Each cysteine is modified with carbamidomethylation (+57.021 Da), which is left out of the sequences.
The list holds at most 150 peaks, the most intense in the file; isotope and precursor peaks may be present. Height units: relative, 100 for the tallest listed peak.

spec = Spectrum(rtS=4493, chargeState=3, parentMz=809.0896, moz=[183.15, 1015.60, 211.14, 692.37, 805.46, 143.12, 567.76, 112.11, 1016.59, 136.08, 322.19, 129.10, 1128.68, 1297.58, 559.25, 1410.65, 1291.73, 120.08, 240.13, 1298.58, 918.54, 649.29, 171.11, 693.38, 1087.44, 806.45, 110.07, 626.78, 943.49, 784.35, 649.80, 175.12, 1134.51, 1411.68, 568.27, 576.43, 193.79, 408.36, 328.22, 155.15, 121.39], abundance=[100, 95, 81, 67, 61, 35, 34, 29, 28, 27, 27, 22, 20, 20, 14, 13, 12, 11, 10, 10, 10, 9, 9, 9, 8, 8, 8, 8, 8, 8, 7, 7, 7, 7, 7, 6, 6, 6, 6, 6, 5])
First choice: [Delta:H(2)C(2)]-IANDNSLNHEYLPILGLAEFR (prob. 30%); else anything else (prob. 70%)
Measured neutral mass: 2424.247 Da
Annotation:
| m/z | ion |
|---|---|
| 110.07 | immonium H |
| 112.11 | a1 |
| 120.08 | immonium F |
| 136.08 | immonium Y |
| 143.12 | internal LG-CO |
| 171.11 | internal LG |
| 175.12 | y1 |
| 183.15 | a2 |
| 211.14 | b2 |
| 322.19 | y2 |
| 559.25 | b10-NH3^2 |
| 567.76 | b10^2 |
| 568.27 | b10^2 iso1 |
| 649.29 | b11^2 |
| 649.80 | b11^2 iso1 |
| 692.37 | y6 |
| 693.38 | y6 iso1 |
| 805.46 | y7 |
| 918.54 | y8 |
| 943.49 | b17-H2O^2 |
| 1015.60 | y9 |
| 1128.68 | y10 |
| 1134.51 | b10 |
| 1291.73 | y11 |
| 1297.58 | b11 |
| 1298.58 | b11 iso1 |
| 1410.65 | b12 |

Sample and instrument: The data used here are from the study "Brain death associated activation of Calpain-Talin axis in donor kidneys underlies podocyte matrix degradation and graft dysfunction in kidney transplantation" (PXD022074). Species sampled: Homo sapiens. The sample: run type: fraction series; material: kidney cortex biopsy, pooled; fraction: gel slice 15. Proteins were subjected to digestion with trypsin. Mass spectrometer: Q Exactive HF.